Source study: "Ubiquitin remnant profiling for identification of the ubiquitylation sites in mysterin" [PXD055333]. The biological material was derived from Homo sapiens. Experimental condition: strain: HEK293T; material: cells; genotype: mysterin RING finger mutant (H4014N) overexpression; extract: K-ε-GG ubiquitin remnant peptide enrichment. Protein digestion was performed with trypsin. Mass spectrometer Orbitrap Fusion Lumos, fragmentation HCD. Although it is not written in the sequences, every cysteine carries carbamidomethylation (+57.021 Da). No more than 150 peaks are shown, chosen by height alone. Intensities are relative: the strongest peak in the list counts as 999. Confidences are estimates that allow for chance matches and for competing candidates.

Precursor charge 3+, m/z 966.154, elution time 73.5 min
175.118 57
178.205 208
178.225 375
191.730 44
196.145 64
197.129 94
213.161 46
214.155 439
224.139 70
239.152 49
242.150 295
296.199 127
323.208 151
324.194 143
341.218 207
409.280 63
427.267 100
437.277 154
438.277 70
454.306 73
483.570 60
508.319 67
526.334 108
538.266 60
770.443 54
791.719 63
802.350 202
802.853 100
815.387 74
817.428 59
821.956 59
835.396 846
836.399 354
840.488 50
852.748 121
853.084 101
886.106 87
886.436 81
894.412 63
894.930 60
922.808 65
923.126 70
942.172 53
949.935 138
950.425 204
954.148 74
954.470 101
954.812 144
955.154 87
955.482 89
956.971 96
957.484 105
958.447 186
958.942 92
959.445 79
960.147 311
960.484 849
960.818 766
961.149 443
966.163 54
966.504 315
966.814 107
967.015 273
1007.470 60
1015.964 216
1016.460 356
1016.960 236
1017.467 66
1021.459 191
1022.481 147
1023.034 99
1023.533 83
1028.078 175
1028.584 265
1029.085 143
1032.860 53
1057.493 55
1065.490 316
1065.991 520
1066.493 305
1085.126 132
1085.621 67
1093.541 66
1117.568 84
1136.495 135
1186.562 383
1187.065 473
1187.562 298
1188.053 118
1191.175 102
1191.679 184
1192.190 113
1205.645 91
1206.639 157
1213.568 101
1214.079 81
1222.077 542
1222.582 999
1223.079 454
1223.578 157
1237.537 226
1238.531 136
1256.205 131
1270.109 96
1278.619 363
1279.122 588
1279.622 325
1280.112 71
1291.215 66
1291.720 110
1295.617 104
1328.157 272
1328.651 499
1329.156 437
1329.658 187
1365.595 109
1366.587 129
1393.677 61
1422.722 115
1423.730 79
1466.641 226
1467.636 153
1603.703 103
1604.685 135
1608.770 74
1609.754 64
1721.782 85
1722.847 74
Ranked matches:
#1 QIVLAK[+114.0429]VDQALHTQTDADPAEEYAR	0.99
Modified residues: a diglycine remnant of ubiquitin on K6 | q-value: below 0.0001 | Protein: Thimet oligopeptidase (THOP1, P52888) | Order not fixed by the main ion series: Q1-I2, A10-L11, P19-E21, E22-A24
Ion assignments: 175.12 y(1); 213.16 internal-IV; 214.16 a(2); 224.14 b(2)-H2O; 242.15 b(2); 323.21 b(3)-H2O; 324.19 b(3)-NH3; 341.22 b(3); 427.27 internal-LAK[+114.0429]; 437.28 b(4)-NH3; 438.28 b(4)-NH3 M+1; 454.31 b(4); 508.32 b(5)-NH3; 526.33 internal-VLAK[+114.0429]; 538.27 y(4); 802.35 y(14)²⁺; 802.85 y(14)²⁺ M+1; 821.96 b(14)-NH3²⁺; 835.40 y(7); 836.40 y(7) M+1; 852.75 y(22)³⁺; 853.08 y(22)³⁺ M+1; 894.41 y(16)²⁺; 949.94 y(17)-NH3²⁺; 950.43 y(8); 958.45 y(17)²⁺; 958.94 y(17)²⁺ M+1; 959.45 y(17)²⁺ M+2; 960.15 precursor-H2O³⁺; 960.48 precursor-NH3³⁺; 960.82 precursor-NH3³⁺ M+1; 961.15 precursor-NH3³⁺ M+2; 1015.96 y(18)²⁺; 1016.46 y(18)²⁺ M+1; 1016.96 y(18)²⁺ M+2; 1017.47 y(18)²⁺ M+3; 1021.46 y(9); 1023.03 b(18)-NH3²⁺; 1023.53 b(18)-NH3²⁺ M+1; 1065.49 y(19)²⁺; 1065.99 y(19)²⁺ M+1; 1066.49 y(19)²⁺ M+2; 1136.50 y(10); 1186.56 y(20)²⁺; 1187.07 y(20)²⁺ M+1; 1187.56 y(20)²⁺ M+2; 1213.57 y(21)-NH3²⁺; 1214.08 y(21)-NH3²⁺ M+1; 1222.08 y(21)²⁺; 1222.58 y(21)²⁺ M+1; 1223.08 y(21)²⁺ M+2; 1223.58 y(21)²⁺ M+3; 1237.54 y(11); 1238.53 y(11) M+1; 1270.11 y(22)-NH3²⁺; 1278.62 y(22)²⁺; 1279.12 y(22)²⁺ M+1; 1279.62 y(22)²⁺ M+2; 1280.11 y(22)²⁺ M+3; 1328.16 y(23)²⁺; 1328.65 y(23)²⁺ M+1; 1329.16 y(23)²⁺ M+2; 1329.66 y(23)²⁺ M+3; 1365.60 y(12); 1366.59 y(12) M+1; 1466.64 y(13); 1467.64 y(13) M+1; 1603.70 y(14)